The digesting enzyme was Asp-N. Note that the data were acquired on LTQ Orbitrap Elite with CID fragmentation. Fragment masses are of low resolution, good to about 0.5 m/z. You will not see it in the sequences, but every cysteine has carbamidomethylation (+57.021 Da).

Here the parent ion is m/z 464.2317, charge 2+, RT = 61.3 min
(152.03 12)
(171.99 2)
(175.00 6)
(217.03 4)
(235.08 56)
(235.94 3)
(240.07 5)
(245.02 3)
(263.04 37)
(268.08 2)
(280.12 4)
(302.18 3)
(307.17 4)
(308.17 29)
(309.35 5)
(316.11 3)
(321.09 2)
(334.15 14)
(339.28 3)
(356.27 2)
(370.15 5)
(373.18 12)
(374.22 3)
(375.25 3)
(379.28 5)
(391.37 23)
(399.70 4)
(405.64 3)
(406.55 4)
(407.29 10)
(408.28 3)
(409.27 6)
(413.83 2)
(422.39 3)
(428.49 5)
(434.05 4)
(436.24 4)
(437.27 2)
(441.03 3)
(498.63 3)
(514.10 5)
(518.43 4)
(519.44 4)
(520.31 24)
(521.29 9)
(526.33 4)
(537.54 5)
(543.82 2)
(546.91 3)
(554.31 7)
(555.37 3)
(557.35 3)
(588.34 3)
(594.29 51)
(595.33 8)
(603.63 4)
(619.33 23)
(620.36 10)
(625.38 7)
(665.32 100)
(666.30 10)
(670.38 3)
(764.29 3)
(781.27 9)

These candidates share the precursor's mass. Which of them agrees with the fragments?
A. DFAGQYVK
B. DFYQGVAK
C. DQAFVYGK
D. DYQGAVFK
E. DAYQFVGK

Best fit: A

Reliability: 99%
Assignments:
m/z 665.32: y6
m/z 235.08: a2
m/z 594.29: y5
m/z 263.04: b2
m/z 520.31: y4-NH3
m/z 334.15: b3
m/z 373.18: b4-H2O
m/z 666.30: y6 isotope
m/z 521.29: y4-NH3 isotope
m/z 781.27: b7
m/z 595.33: y5 isotope
m/z 409.27: y3
m/z 374.22: b4-H2O isotope
m/z 764.29: b7-NH3
m/z 316.11: b3-H2O
m/z 245.02: b2-H2O